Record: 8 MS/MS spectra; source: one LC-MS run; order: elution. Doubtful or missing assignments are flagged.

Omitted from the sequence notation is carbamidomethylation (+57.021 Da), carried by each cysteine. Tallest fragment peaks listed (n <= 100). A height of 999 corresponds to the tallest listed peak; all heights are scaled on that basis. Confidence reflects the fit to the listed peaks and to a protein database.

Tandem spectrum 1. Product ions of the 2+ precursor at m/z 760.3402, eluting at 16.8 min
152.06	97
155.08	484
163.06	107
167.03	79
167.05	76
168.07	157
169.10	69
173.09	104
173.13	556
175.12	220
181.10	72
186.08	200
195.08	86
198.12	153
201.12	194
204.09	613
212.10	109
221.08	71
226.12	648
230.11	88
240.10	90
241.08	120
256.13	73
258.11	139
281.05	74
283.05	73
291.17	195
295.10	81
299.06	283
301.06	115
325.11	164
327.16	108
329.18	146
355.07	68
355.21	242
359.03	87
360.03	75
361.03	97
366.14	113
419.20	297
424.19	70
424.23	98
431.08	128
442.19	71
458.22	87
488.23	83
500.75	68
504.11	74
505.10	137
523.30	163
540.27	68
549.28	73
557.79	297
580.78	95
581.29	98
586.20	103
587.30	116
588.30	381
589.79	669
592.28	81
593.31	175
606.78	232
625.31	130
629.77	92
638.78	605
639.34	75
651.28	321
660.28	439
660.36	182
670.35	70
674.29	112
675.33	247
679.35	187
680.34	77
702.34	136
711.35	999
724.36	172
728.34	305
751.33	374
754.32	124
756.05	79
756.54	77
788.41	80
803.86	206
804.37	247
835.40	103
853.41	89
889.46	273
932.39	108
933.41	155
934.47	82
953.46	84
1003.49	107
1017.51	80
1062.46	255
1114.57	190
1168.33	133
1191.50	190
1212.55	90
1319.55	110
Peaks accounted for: {"291.17": "y3+ +GSK", "588.30": "y6+ +PAE", "675.33": "y7+ +S", "804.37": "y8+ +E", "933.41": "y9+ +E", "1062.46": "y10+ +E", "1191.50": "y11+ +E", "1319.55": "y12+ +Q", "660.28": "y12++", "201.12": "b2+ +TV", "329.18": "b3+ +Q", "458.22": "b4+ +E", "932.39": "b8+", "651.28": "y12-H2O++", "173.13": "a2+", "751.33": "prec-H2O++", "240.10": "internal AEG-H2O", "256.13": "internal SPA", "258.11": "internal AEG", "442.19": "internal PAEGS"}
Sequence: TVQEEEESPAEGSK, almost certain
Mass error: -1.8 ppm

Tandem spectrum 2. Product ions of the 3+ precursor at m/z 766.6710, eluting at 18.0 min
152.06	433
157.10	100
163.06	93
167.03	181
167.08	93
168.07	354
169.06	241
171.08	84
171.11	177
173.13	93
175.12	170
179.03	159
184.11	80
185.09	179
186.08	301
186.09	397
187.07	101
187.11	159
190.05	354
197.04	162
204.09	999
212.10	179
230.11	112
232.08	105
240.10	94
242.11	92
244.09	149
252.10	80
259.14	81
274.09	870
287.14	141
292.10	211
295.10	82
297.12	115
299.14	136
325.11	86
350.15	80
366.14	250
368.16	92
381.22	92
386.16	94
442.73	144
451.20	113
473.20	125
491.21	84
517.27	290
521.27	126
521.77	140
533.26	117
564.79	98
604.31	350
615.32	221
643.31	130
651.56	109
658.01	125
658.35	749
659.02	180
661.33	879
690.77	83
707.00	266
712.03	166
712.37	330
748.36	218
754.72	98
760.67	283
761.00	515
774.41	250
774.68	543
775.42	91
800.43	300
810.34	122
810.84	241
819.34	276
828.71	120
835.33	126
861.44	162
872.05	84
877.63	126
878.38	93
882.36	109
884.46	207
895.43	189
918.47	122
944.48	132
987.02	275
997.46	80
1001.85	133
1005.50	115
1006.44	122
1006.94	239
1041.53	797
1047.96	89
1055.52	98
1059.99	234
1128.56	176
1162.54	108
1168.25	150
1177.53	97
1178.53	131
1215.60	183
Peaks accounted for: {"175.12": "y1+ +R", "517.27": "y5+", "259.14": "y5++", "604.31": "y6+ +S", "661.33": "y7+ +G", "774.41": "y8+ +L", "861.44": "y9+ +S", "918.47": "y10+ +G", "1005.50": "y11+ +S", "186.09": "b2+ +GQ", "287.14": "b3+ +T", "878.38": "b8+", "1006.44": "b9+ +Q", "690.77": "b13++", "819.34": "b16++ +GSL", "643.31": "y7-H2O+", "1047.96": "y21-H2O++", "169.06": "b2-NH3+", "810.34": "b16-H2O++", "810.84": "b16-NH3++", "882.36": "b18-H2O++", "760.67": "prec-H2O+++", "761.00": "prec-NH3+++", "242.11": "internal GSP"}
Sequence: GQTPNHN[+0.9840]QQDGDSGSLGSPSASR, about even; GQTPN[+0.9840]HNQQDGDSGSLGSPSASR, about even; GQTPNHNQ[+0.9840]QDGDSGSLGSPSASR, less likely
The fragments leave the site open.

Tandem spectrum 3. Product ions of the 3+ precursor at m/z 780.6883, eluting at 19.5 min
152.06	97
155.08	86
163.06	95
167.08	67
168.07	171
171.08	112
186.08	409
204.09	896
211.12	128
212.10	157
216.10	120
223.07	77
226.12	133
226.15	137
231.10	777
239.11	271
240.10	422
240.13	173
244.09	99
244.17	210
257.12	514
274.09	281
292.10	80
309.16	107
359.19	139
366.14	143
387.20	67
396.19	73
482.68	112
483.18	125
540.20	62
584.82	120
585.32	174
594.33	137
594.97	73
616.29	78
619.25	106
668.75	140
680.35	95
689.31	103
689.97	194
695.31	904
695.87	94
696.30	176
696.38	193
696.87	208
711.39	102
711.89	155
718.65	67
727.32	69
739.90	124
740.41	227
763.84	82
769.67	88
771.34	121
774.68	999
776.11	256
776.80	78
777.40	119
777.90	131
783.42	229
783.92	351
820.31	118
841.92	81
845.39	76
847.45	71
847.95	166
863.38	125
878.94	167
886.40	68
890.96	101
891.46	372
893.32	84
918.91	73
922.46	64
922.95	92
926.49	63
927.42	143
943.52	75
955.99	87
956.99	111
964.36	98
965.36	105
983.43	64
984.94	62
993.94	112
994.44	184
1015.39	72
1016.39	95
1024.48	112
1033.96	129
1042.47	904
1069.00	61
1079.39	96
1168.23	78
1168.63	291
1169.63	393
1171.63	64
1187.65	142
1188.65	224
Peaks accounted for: {"231.10": "y2+ +PD", "359.19": "y3+ +K", "616.29": "y6+ +GAE", "771.34": "y14++", "993.94": "y18++", "1042.47": "y19++ +P", "695.31": "y19+++", "257.12": "b2+ +QQ", "886.40": "b8+", "727.32": "y7-NH3+", "984.94": "y18-H2O++", "1033.96": "y19-NH3++", "239.11": "b2-H2O+", "240.10": "b2-NH3+", "774.68": "prec-H2O+++", "309.16": "internal PPN", "396.19": "internal PPNS", "994.44": "y18++ 13C"}
Sequence: QQPPNSFSQQHSETQGAEKPD, highly likely
Mass error: +0.7 ppm

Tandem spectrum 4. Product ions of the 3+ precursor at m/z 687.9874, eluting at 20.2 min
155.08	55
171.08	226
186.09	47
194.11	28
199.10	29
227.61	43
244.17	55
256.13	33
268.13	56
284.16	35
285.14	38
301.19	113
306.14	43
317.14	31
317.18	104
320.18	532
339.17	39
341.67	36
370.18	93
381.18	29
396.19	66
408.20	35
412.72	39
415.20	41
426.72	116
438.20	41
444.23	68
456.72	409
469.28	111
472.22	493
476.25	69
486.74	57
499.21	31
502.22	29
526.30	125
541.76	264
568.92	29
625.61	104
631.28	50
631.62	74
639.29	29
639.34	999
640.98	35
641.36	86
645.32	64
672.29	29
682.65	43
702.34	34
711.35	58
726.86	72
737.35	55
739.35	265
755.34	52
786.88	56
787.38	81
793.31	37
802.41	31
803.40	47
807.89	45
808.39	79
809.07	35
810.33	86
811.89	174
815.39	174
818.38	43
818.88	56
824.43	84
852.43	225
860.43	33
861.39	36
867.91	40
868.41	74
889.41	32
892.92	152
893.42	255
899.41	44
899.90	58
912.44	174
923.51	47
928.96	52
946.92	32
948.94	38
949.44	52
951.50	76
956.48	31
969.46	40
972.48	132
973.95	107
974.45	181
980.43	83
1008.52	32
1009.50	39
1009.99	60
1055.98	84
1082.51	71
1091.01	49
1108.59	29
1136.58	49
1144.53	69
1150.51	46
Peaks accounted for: {"317.18": "y3+ +P[+15.9949]GK", "645.32": "y7+", "702.34": "y8+ +G", "815.39": "y9+ +P[+15.9949]", "408.20": "y9++", "912.44": "y10+ +P", "456.72": "y10++", "969.46": "y11+ +G", "1082.51": "y12+ +P[+15.9949]", "541.76": "y12++", "861.39": "y19++", "631.28": "y21+++ +P[+15.9949]G", "284.16": "b3+ +GLP[+15.9949]", "1150.51": "b13+", "631.62": "y21+++ 13C"}
Sequence: GLP[+15.9949]GPP[+15.9949]GSNGNP[+15.9949]GPP[+15.9949]GPSGSP[+15.9949]GK, less likely

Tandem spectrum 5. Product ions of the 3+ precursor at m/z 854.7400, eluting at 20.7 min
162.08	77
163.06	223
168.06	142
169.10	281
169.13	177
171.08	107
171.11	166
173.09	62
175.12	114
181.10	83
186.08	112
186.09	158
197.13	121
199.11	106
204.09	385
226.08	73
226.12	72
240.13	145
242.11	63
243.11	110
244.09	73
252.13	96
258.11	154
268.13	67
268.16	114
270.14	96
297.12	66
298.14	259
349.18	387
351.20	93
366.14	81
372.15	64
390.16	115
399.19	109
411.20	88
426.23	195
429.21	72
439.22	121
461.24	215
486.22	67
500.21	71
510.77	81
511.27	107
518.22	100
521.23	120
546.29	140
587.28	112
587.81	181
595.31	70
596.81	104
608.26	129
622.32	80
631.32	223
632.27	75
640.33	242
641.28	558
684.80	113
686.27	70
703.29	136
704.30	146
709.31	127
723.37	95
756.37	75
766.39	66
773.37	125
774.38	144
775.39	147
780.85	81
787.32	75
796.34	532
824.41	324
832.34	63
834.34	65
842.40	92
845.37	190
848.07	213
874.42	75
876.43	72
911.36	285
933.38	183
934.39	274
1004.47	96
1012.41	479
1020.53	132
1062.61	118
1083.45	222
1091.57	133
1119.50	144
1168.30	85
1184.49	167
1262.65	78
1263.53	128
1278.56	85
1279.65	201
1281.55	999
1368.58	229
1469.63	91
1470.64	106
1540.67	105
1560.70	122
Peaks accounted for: {"175.12": "y1+ +R", "1020.53": "y9+", "510.77": "y9++", "1091.57": "y10+ +A", "546.29": "y10++", "596.81": "y11++ +T", "774.38": "y14++ +EPE", "1470.64": "b13+", "587.81": "y11-H2O++", "511.27": "y9++ 13C"}
Sequence: DPDRMP[+15.9949]GKTEPETAGPNQVHNVR picked at isotope +1, less likely; DP[+15.9949]DRMPGKTEPETAGPNQVHNVR picked at isotope +1, less likely
The fragments leave the site open.

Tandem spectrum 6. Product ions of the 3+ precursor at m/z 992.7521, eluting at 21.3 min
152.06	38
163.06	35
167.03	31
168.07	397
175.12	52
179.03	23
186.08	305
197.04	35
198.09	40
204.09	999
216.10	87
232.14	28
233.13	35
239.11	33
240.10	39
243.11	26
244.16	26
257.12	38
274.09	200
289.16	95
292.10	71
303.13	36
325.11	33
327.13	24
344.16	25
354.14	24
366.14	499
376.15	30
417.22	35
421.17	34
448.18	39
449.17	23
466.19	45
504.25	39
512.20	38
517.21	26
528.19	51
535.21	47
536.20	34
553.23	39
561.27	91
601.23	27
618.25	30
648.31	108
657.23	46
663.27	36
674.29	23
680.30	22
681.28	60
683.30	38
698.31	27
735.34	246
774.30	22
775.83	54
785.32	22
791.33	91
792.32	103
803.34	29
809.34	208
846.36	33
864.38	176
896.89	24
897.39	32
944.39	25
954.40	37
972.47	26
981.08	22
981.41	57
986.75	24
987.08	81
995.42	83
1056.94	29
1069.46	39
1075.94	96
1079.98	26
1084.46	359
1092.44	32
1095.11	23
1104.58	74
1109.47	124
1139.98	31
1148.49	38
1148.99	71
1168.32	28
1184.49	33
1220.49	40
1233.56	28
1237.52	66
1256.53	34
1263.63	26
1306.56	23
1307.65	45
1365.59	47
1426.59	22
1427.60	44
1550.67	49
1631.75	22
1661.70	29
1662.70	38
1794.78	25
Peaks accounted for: {"175.12": "y1+ +R", "232.14": "y2+ +G", "289.16": "y3+ +G", "417.22": "y4+ +Q", "504.25": "y5+ +S", "561.27": "y6+ +G", "648.31": "y7+ +S", "735.34": "y8+ +S", "864.38": "y9+ +E", "995.42": "y10+ +M", "1109.47": "y11+ +N", "1237.52": "y12+ +Q", "1365.59": "y13+ +Q", "683.30": "y13++", "1550.67": "y15+ +GQ", "775.83": "y15++", "896.89": "y17++ +NQ", "954.40": "y18++ +N[+0.9840]", "1084.46": "y20++ +PY", "1148.49": "y21++ +Q", "216.10": "b2+ +QS", "303.13": "b3+ +S", "466.19": "b4+ +Y", "553.23": "b5+ +S", "681.28": "b6+ +Q", "809.34": "b7+ +Q", "1069.46": "b9+ +PY", "1184.49": "b10+ +N[+0.9840]", "1426.59": "b12+ +NQ", "846.36": "y9-H2O+", "1092.44": "y11-NH3+", "1220.49": "y12-NH3+", "674.29": "y13-H2O++", "1661.70": "y16-NH3+", "1075.94": "y20-NH3++", "1139.98": "y21-NH3++", "198.09": "b2-H2O+", "448.18": "b4-H2O+", "449.17": "b4-NH3+", "535.21": "b5-H2O+", "536.20": "b5-NH3+", "663.27": "b6-H2O+", "791.33": "b7-H2O+", "792.32": "b7-NH3+", "986.75": "prec-H2O+++", "987.08": "prec-NH3+++", "243.11": "internal NQ", "257.12": "internal QQ", "344.16": "internal SQQ", "376.15": "internal PYN[+0.9840]", "618.25": "internal PYN[+0.9840]NQ", "897.39": "y17++ 13C", "1148.99": "y21++ 13C", "1662.70": "y16-NH3+ 13C"}
Sequence: QSSYSQQPYN[+0.9840]NQGQQQNMESSGSQGGR, highly likely
Mass error: +0.3 ppm

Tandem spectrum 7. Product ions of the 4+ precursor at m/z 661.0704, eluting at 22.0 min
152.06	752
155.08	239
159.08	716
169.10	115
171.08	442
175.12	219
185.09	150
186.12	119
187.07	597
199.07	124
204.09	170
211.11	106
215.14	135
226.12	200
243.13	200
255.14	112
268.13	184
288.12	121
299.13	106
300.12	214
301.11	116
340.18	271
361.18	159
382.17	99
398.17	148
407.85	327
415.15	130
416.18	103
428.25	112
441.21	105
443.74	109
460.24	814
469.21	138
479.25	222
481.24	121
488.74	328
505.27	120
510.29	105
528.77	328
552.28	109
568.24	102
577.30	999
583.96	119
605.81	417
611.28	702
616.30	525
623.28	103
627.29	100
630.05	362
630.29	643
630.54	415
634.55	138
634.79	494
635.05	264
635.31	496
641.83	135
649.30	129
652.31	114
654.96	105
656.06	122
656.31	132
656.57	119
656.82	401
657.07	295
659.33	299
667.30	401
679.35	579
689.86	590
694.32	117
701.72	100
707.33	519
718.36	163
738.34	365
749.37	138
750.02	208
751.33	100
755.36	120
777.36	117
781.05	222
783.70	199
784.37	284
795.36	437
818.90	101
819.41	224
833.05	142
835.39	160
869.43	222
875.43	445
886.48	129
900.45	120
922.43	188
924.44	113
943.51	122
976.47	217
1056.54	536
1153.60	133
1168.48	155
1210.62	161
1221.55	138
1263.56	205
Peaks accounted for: none
Sequence: no confident match

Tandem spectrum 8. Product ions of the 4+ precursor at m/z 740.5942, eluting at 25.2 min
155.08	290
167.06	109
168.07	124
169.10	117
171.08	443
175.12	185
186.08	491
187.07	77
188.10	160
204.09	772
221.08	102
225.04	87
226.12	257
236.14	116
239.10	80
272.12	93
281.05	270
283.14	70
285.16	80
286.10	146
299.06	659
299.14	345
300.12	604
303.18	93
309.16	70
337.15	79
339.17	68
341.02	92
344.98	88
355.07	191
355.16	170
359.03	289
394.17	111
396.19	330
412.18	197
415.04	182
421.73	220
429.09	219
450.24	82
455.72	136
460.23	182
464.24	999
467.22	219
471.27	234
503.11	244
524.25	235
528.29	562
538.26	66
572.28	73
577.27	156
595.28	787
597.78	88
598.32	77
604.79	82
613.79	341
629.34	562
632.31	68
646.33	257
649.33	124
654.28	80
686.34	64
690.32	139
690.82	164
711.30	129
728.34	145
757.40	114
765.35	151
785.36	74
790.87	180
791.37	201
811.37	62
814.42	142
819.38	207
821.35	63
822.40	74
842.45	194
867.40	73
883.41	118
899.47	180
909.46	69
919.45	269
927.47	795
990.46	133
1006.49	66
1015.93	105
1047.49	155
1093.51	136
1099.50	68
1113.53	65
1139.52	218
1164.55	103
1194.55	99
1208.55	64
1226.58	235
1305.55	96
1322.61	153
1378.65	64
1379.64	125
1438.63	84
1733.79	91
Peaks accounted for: {"175.12": "y1+ +R", "303.18": "y3+ +GA", "471.27": "y5+ +PA", "236.14": "y5++", "528.29": "y6+ +G", "629.34": "y7+ +T", "757.40": "y8+ +Q", "814.42": "y9+ +G", "927.47": "y10+ +P[+15.9949]", "464.24": "y10++", "1113.53": "y12+ +GE", "1226.58": "y13+ +P[+15.9949]", "613.79": "y13++", "790.87": "y17++", "819.38": "y18++ +G", "883.41": "y19++ +Q", "155.08": "b2+ +GP", "396.19": "b5+ +P[+15.9949]GA", "467.22": "b6+ +A", "524.25": "b7+ +G", "595.28": "b8+ +A", "765.35": "b10+ +P[+15.9949]G", "990.46": "b12+ +PQ", "1047.49": "b13+ +G", "1194.55": "b14+ +F", "1322.61": "b15+ +Q", "1379.64": "b16+ +G", "1733.79": "b20+", "909.46": "y10-H2O+", "455.72": "y10-NH3++", "604.79": "y13-H2O++", "577.27": "b8-H2O+", "690.32": "b9-H2O+", "169.10": "internal PA", "171.08": "internal P[+15.9949]G", "187.07": "internal GE", "226.12": "internal PQ", "283.14": "internal GPQ", "299.14": "internal P[+15.9949]GQ", "300.12": "internal GEP[+15.9949]", "339.17": "internal PP[+15.9949]GA", "355.16": "internal PAGE", "791.37": "y17++ 13C"}
Sequence: GPP[+15.9949]GAAGAP[+15.9949]GPQGFQGPAGEP[+15.9949]GEP[+15.9949]GQTGPAGAR, more likely than not; GP[+15.9949]PGAAGAP[+15.9949]GPQGFQGPAGEP[+15.9949]GEP[+15.9949]GQTGPAGAR, less likely
The fragments leave the site open.

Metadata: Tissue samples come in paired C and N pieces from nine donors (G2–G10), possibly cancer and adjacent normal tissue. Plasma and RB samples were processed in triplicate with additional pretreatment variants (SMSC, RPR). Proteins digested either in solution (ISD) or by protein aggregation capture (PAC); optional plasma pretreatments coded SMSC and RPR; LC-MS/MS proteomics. Digestion: trypsin. Precursors were fragmented using HCD.